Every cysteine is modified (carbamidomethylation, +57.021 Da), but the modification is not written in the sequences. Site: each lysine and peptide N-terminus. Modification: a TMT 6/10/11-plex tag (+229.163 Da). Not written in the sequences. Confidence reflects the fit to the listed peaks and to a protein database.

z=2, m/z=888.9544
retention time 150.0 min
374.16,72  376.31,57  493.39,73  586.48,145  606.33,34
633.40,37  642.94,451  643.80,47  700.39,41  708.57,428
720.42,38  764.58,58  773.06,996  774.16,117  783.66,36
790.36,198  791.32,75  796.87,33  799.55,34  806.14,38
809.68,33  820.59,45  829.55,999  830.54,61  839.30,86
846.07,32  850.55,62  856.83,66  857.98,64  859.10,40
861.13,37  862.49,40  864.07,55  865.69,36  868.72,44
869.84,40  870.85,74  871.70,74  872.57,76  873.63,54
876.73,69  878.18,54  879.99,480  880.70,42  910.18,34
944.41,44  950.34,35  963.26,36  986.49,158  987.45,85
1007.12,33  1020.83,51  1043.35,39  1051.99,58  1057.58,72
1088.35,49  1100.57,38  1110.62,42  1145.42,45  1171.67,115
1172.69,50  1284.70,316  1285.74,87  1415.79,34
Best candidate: NNSNDIVNAIMELT 0.85 / something unlisted 0.15
Monoisotopic mass: 1775.8927 Da
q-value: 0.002
Neutral mass: 1775.894 Da
Order not fixed by the main ion series: N1-V7, N8-A9, M11-T14
Ions assigned: 493.39 = y4+ | 606.33 = y5+ | 986.49 = b7+ | 1171.67 = b9+ | 1284.70 = b10+ | 872.57 = y8-H2O+ | 879.99 = parent-H2O++ | 873.63 = y8-H2O+ isotope | 987.45 = b7+ isotope | 1172.69 = b9+ isotope | 1285.74 = b10+ isotope

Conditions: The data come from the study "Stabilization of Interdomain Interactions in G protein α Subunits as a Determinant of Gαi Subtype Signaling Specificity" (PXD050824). The origin of the sample is Homo sapiens. Protein cleavage by trypsin. The peptide ions were fragmented by CID; the mass spectrometer was Orbitrap Fusion. The fragment scans are low resolution (about ±0.5 m/z).